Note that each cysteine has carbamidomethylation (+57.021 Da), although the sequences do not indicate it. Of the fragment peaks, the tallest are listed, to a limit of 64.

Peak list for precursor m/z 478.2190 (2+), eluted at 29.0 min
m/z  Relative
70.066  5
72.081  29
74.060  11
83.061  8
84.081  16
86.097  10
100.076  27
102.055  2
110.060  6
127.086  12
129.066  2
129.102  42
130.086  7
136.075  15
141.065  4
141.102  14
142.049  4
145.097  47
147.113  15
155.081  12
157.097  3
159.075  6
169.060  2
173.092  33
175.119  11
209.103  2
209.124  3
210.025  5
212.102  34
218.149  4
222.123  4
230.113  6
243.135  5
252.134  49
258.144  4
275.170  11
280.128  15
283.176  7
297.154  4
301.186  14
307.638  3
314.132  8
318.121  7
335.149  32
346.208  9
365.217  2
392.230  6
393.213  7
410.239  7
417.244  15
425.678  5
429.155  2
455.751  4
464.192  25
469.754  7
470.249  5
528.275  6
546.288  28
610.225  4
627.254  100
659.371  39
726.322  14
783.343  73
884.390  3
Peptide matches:
1. ATGVYECR	99%
PTMs: only the fixed ones | Molecular formula: C39H62N12O14S | Calculated monoisotopic mass: 954.4229 Da | Bonds covered: 7 of 7 | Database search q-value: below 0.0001 | Protein: peptide-methionine (R)-S-oxide reductase (RAM_13475, A0A9R0NV87) | Protein positions: 48-55 | Precursor neutral mass: 954.423 Da | Order not fixed by the main ion series: none
Marked peaks: 175.12 (y1+), 335.15 (y2+), 464.19 (y3+), 627.25 (y4+), 314.13 (y4++), 726.32 (y5+), 783.34 (y6+), 884.39 (y7+), 173.09 (b2+), 230.11 (b3+), 318.12 (y2-NH3+), 610.23 (y4-NH3+), 155.08 (b2-H2O+), 212.10 (b3-H2O+), 145.10 (a2+), 129.10 (int(GV-CO)), 141.07 (int(TG-H2O)), 157.10 (int(GV)), 159.08 (int(TG)), 258.14 (int(TGV)), 72.08 (imm(V)), 74.06 (imm(T)), 102.06 (imm(E)), 136.08 (imm(Y))

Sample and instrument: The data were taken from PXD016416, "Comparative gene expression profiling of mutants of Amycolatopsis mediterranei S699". Organism: Amycolatopsis mediterranei S699. Conditions of this sample: material: cells. The digest was prepared with trypsin. MS/MS acquired on Q Exactive.